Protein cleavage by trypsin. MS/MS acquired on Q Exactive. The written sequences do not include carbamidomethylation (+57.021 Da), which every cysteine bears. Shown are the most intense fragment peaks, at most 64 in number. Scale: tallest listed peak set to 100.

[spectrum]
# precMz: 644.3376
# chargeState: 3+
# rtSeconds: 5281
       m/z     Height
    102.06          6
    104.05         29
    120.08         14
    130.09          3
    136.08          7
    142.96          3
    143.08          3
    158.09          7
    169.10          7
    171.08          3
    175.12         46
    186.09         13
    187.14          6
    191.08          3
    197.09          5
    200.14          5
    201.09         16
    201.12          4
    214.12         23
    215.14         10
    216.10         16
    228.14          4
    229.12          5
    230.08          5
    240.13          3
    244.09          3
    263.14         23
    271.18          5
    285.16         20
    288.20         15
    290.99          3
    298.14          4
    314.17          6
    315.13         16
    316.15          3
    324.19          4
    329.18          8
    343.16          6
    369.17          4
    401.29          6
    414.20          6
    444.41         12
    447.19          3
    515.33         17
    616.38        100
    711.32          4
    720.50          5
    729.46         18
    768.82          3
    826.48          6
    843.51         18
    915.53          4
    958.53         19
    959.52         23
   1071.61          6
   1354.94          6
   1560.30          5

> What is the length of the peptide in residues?
17 residues long.

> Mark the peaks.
{"y1+ +R": 175.12, "y2+ +I": 288.20, "y3+ +L": 401.29, "y4+ +N": 515.33, "y5+ +T": 616.38, "y6+ +I": 729.46, "y7+ +N": 843.51, "y8+ +D": 958.53, "y9+ +L": 1071.61, "b2+ +VN": 214.12, "b3+ +A": 285.16, "b4+ +E": 414.20, "y1-NH3+": 158.09, "y2-NH3+": 271.18, "y7-NH3+": 826.48, "b2-NH3+": 197.09, "b7-H2O+": 711.32, "int. NA": 186.09, "int. IT-CO": 187.14, "int. NI-CO": 200.14, "int. AE": 201.09, "int. ID-CO": 201.12, "int. IT": 215.14, "int. TN": 216.10, "int. NI": 228.14, "int. ID": 229.12, "int. DN": 230.08, "int. IDS-H2O": 298.14, "int. AEI": 314.17, "int. NAE": 315.13, "int. IDS": 316.15, "int. NIT": 329.18, "int. LDN": 343.16, "int. IDSM": 447.19, "E immonium": 102.06, "M immonium": 104.05}

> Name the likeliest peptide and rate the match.
VNAEIDSMLDNITNLIR
Confidence in the match: almost certain

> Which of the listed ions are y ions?
y1, y2, y3, y4, y5, y6, y7, y8 and y9.

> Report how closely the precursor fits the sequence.
From the calculated m/z, 644.3349, an error of +4.1 ppm follows.

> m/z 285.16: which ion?
The signal at m/z 285.16 corresponds to b3+, namely the first 3 residues (VNA), charge 1+.